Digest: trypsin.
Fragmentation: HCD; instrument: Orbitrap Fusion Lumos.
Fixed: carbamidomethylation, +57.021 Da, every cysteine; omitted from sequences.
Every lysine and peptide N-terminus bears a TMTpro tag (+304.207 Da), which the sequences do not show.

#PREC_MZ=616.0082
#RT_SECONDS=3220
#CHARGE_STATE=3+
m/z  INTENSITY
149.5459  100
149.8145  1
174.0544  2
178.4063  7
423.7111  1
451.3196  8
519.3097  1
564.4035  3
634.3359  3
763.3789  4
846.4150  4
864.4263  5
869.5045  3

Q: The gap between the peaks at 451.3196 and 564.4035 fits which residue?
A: For a gap of 113.0839, the match is leucine or isoleucine (L/I), with residue mass 113.0841.

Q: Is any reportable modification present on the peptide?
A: Reportable modification: yes; dioxidation on W8.

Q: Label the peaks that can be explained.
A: 451.3196 -> y1, 519.3097 -> b2, 564.4035 -> y2, 634.3359 -> b3, 763.3789 -> b4, 846.4150 -> b5-H2O, 864.4263 -> b5, 869.5045 -> y4

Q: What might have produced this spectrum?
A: DVDETISW[Dioxidation]IK
Reliability: 90%

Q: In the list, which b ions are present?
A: b2, b3, b4 and b5.